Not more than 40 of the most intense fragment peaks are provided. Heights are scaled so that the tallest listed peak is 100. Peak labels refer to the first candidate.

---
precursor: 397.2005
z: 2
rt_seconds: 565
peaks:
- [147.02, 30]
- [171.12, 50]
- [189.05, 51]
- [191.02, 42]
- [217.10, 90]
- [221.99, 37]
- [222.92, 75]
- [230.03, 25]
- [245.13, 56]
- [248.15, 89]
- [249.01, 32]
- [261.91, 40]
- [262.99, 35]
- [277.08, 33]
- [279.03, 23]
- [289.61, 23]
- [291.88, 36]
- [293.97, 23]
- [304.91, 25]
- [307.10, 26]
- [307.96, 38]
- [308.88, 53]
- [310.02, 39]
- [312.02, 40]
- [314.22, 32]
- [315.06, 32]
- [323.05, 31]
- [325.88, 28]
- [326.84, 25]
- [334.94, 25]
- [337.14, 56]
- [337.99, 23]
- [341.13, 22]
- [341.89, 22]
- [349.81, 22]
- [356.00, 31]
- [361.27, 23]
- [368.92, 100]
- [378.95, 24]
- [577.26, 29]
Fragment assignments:
147.02 y1
248.15 y2
361.27 y3
577.26 y5
217.10 b2
230.03 y2-18
189.05 a2
ID: TDESLTK
How sure: strong
Modifications: none | Monoisotopic mass: 792.3865 Da | Error: -0.1 ppm | Share of listed intensity explained: 22% | Backbone bonds with an ion: 4 of 6 | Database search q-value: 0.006

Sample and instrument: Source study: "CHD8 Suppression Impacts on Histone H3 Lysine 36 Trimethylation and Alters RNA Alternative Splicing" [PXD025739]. The sample was obtained from Homo sapiens. Recorded for this sample: strain: iPSC-derived neural progenitor line GM8330-8; material: nuclear fraction; treatment: CHD8 immunoprecipitation (antibody NB100-60418, C-terminal); extract: co-immunoprecipitate, in-gel trypsin digest. Proteolytic enzyme: trypsin. Run on Orbitrap Fusion, fragmented with HCD. Low-resolution MS/MS; allow 0.5 m/z on fragment masses.